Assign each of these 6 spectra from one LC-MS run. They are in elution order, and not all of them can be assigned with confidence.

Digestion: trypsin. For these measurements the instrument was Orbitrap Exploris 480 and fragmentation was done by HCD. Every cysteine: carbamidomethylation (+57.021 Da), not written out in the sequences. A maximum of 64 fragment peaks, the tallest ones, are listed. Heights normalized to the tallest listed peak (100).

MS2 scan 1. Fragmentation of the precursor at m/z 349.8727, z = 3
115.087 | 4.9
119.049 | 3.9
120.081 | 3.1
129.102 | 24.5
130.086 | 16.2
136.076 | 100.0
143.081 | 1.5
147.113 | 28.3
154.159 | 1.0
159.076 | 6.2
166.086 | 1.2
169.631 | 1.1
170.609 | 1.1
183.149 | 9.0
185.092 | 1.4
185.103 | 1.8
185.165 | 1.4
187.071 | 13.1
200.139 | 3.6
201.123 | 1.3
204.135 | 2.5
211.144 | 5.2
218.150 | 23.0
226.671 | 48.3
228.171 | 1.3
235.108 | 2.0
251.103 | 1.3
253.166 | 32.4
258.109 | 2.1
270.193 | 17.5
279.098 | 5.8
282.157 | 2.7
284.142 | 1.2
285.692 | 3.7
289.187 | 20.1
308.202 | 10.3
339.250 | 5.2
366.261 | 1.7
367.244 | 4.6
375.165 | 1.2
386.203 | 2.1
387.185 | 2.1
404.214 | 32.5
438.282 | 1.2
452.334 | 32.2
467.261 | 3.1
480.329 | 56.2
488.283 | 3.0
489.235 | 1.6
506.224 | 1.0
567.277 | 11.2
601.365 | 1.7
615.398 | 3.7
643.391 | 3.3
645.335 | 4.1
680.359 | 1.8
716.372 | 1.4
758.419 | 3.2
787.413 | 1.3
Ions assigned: {"115.087": "AA-CO internal", "129.102": "y1-H2O", "130.086": "y1-NH3", "136.076": "Imm-Y", "143.081": "AA internal", "147.113": "y1", "159.076": "DA-CO internal", "183.149": "PL-CO internal", "187.071": "DA internal", "200.139": "y2-H2O", "201.123": "y2-NH3", "211.144": "PL internal", "218.150": "y2", "251.103": "YD-CO internal", "253.166": "b2-NH3", "258.109": "DAA internal", "270.193": "b2", "279.098": "YD internal", "284.142": "y5++", "289.187": "y3", "339.250": "a3", "367.244": "b3", "386.203": "y4-H2O", "387.185": "y4-NH3", "404.214": "y4", "452.334": "a4", "467.261": "y8++", "480.329": "b4", "489.235": "PLYD internal", "567.277": "y5", "615.398": "a5", "643.391": "b5", "680.359": "y6", "758.419": "b6"}
Likeliest peptide: LRPLYDAAK with an M+1 precursor - near certain
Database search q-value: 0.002; Observed mass: 1046.596 Da (M+1 peak)

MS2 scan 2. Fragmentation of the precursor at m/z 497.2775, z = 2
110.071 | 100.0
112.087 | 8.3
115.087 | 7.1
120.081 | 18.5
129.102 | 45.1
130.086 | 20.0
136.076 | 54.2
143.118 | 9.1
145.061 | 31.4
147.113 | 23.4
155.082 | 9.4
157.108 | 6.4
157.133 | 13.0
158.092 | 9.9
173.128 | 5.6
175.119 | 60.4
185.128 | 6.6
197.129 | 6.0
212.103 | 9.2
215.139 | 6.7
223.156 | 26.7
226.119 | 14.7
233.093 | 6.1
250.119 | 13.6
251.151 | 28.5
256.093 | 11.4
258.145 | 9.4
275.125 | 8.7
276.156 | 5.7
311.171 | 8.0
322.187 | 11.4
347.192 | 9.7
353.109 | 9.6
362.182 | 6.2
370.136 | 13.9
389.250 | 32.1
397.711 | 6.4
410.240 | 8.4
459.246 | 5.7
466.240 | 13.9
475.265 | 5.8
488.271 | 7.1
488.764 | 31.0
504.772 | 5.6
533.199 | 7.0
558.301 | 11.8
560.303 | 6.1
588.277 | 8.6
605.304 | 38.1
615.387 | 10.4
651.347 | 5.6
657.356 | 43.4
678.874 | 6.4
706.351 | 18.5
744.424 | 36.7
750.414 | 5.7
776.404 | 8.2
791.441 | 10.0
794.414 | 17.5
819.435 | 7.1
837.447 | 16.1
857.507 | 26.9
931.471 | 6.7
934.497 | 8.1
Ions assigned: {"112.087": "Imm-R-NH3", "120.081": "Imm-F", "157.108": "y1-H2O", "158.092": "y1-NH3", "175.119": "y1", "389.250": "y3", "488.271": "precursor-H2O++", "488.764": "precursor-NH3++", "588.277": "b5-NH3", "605.304": "b5", "651.347": "y5", "706.351": "b6", "750.414": "y6", "791.441": "a7", "819.435": "b7", "837.447": "y7"}
Likeliest peptide: RSVFDTIR - near certain
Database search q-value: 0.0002; Observed mass: 992.540 Da

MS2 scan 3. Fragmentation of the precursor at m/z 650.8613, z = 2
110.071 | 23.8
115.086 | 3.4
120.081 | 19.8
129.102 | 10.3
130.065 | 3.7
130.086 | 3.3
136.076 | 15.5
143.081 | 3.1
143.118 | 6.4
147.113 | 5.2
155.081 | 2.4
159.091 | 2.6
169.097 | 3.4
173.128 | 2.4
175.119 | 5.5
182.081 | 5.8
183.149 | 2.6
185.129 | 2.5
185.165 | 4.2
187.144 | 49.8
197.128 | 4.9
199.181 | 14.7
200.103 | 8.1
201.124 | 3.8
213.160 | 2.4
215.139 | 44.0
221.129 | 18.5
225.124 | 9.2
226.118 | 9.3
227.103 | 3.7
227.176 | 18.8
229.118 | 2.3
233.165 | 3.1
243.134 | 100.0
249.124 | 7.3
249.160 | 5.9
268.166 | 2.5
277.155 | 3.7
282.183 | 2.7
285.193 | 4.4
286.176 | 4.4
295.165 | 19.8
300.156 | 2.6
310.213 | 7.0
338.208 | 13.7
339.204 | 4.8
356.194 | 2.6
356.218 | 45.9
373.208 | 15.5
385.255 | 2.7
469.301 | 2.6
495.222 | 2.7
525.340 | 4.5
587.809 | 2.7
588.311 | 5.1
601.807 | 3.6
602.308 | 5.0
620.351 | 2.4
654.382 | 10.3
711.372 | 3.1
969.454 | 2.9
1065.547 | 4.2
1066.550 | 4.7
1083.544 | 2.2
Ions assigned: -
Likeliest peptide: unassigned
Observed mass: 1299.708 Da

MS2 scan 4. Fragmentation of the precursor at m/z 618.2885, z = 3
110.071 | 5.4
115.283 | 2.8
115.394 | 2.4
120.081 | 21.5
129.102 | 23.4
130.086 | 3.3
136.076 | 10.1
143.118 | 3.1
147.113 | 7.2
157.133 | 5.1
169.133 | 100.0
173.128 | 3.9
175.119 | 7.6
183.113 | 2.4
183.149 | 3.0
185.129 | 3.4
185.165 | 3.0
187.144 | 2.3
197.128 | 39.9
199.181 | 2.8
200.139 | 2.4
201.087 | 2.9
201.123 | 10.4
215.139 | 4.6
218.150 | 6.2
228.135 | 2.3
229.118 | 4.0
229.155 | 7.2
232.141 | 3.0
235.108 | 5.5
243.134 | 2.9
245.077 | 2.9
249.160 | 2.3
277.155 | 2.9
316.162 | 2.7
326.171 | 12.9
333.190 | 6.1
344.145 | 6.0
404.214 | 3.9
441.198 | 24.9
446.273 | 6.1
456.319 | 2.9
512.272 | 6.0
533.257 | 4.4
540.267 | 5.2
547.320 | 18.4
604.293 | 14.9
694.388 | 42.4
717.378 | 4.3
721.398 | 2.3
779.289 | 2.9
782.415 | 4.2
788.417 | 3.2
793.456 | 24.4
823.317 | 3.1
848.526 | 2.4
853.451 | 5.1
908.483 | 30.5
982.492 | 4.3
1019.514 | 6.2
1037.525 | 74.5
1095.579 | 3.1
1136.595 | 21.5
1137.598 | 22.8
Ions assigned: {"129.102": "a2", "130.086": "y1-NH3", "147.113": "y1", "200.139": "y2-H2O", "201.123": "y2-NH3", "218.150": "y2", "404.214": "y4", "533.257": "y5", "604.293": "y6", "717.378": "y7", "788.417": "y8", "823.317": "b8"}
Likeliest peptide: VGNVTVEALEAIAEADAK and an iron(III) ion in place of three protons (+52.911 Da), position not fixed by the fragments - toss-up
Observed mass: 1851.844 Da

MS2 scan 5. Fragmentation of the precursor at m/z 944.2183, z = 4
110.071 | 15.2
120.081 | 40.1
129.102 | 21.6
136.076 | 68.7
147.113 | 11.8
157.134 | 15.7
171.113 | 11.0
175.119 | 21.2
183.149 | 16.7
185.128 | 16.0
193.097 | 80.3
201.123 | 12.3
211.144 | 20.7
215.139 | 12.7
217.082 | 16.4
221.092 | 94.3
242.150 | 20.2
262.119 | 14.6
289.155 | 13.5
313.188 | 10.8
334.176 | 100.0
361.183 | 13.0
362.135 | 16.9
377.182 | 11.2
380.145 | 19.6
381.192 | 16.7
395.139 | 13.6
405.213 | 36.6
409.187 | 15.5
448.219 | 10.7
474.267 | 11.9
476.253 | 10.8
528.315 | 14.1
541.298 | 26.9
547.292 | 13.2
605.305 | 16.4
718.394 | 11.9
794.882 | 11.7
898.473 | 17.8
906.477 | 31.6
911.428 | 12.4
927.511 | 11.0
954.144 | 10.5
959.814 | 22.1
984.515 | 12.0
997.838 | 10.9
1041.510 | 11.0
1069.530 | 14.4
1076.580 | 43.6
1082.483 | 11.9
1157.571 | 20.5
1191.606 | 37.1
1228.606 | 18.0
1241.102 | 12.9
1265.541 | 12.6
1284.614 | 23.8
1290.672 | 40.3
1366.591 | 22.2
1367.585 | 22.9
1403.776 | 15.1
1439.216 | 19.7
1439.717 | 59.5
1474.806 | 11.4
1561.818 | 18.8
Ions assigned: {"110.071": "Imm-H", "120.081": "Imm-F", "136.076": "Imm-Y", "157.134": "LA-CO internal", "171.113": "GL internal", "175.119": "y1", "183.149": "LP-CO internal", "185.128": "LA internal", "193.097": "a2", "201.123": "LS internal", "211.144": "LP internal", "215.139": "TL internal", "217.082": "SE internal", "221.092": "b2", "334.176": "b3", "361.183": "y3", "362.135": "YSE-H2O internal", "380.145": "YSE internal", "405.213": "b4", "474.267": "y4", "605.305": "y5", "718.394": "y6", "898.473": "y17++", "906.477": "y8", "959.814": "y27+++", "1041.510": "y20++", "1069.530": "y30+++", "1076.580": "y10", "1157.571": "b33+++", "1191.606": "y11", "1241.102": "y23++", "1284.614": "y24++", "1290.672": "y12", "1439.216": "y27++", "1439.717": "y27++ M+1", "1474.806": "y14", "1561.818": "y15"}
Likeliest peptide: GYLAYSELPLVSHDFN[Deamidated]GNPHSAIVDGLSTLMLGER - likely; else GYLAYSELPLVSHDFNGN[Deamidated]PHSAIVDGLSTLMLGER - long shot
These differ only in where the modification sits.
Observed mass: 3772.844 Da

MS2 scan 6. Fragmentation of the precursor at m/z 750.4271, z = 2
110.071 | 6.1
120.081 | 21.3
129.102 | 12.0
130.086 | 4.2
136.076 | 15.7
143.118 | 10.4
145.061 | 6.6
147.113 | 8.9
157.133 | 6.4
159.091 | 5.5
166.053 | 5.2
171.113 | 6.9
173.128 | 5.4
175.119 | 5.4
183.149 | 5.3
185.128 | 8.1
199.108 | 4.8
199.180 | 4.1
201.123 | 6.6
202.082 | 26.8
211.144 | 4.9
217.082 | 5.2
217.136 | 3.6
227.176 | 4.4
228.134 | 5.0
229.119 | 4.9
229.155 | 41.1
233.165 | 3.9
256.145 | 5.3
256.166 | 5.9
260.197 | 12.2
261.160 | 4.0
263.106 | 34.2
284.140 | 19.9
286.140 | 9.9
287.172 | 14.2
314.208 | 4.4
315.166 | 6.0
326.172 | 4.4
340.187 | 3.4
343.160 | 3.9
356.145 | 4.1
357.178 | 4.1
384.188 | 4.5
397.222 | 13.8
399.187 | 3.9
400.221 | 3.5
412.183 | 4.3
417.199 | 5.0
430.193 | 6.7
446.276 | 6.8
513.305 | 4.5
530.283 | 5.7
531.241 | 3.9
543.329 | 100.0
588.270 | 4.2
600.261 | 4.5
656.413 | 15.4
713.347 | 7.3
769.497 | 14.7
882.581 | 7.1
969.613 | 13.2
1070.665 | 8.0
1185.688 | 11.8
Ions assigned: {"129.102": "y1-H2O", "130.086": "y1-NH3", "143.118": "GL-CO internal", "145.061": "b2", "147.113": "y1", "159.091": "Imm-W", "171.113": "GL internal", "173.128": "SI-CO internal", "183.149": "IP-CO internal", "199.180": "II-CO internal", "201.123": "SI internal", "202.082": "b3", "211.144": "IP internal", "217.082": "DT internal", "227.176": "II internal", "228.134": "GGL internal", "229.119": "LD internal", "256.145": "PW-CO internal", "260.197": "y2", "284.140": "PW internal", "286.140": "GLD internal", "287.172": "a4", "314.208": "SII internal", "315.166": "b4", "343.160": "GGLD internal", "397.222": "IPW internal", "412.183": "b5-H2O", "417.199": "LDTS internal", "430.193": "b5", "446.276": "y3", "531.241": "b6", "543.329": "y4", "600.261": "b7-H2O", "656.413": "y5", "713.347": "b8-H2O", "769.497": "y6", "882.581": "y7", "969.613": "y8", "1070.665": "y9", "1185.688": "y10"}
Likeliest peptide: SGGLDTSIIIPWLK - near certain
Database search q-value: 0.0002; Observed mass: 1498.840 Da